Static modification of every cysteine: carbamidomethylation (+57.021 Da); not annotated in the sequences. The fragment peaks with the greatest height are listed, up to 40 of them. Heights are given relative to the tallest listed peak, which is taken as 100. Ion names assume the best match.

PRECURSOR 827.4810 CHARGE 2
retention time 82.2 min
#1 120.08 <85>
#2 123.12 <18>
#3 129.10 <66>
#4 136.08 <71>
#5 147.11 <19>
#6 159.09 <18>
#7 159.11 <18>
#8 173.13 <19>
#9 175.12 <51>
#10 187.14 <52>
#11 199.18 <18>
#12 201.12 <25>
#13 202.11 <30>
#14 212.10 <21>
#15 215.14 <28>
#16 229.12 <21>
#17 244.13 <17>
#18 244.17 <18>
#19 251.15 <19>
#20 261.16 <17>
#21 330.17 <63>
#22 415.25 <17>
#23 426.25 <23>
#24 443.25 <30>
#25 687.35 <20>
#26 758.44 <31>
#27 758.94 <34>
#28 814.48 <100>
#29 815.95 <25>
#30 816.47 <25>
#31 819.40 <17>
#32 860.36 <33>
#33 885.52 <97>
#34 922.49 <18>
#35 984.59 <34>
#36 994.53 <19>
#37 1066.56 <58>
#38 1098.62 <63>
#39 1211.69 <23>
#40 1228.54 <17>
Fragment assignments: {"814.48": "y8", "885.52": "y9", "1098.62": "y11", "330.17": "b3", "187.14": "a2", "175.12": "y1", "984.59": "y10", "443.25": "b4", "215.14": "b2", "415.25": "a4"}
Candidate: TIDLLNVAPATSVALR
Est. probability: 0.99
Also possible: none close
Error: +0.8 ppm
Intensity explained: 39%
Backbone bonds with an ion: 8 of 15
Organism: Ectocarpus siliculosus
Precursor neutral mass: 1652.947 Da

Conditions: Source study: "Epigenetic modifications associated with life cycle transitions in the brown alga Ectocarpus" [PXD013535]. The sample under study is from Ectocarpus siliculosus. The sample: strain: Ec32; material: histones from isolated nuclei; extract: acid-extracted histones, SDS-PAGE gel band, protease digest. Protease used: trypsin. Peptides were fragmented with HCD and the spectra were recorded on Q Exactive HF-X.